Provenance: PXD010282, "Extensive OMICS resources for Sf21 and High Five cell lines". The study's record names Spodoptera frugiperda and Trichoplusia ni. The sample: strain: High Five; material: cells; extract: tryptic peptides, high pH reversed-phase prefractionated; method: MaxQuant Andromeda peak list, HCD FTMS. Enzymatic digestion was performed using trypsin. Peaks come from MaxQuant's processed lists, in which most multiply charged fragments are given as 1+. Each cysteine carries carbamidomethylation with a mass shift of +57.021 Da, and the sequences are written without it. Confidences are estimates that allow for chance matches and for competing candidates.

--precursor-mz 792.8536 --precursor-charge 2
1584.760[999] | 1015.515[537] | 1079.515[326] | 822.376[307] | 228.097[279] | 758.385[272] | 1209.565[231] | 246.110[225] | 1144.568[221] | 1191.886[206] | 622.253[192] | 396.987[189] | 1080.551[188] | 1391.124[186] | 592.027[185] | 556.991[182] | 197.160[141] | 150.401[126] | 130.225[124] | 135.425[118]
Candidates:
* TSGMEGSITVNGM(+15.99)ER, strong
Modifications: oxidation on M13 | Formula: C61H105N19O26S2 | Calculated monoisotopic mass: 1583.6920 Da | Mass error: +0.4 ppm | Bonds covered: 4 of 14 | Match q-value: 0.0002 | Observed mass: 1583.693 Da | Order not shown by the fragments: T1-G3, M4-E5, G6-I8, T9-V10, N11-R15
Explained peaks: [(228.097, "b(3)-H2O"), (246.110, "b(3)"), (622.253, "y(5)"), (822.376, "y(7)"), (1015.515, "y(10)-CH4SO"), (1079.515, "y(10)")]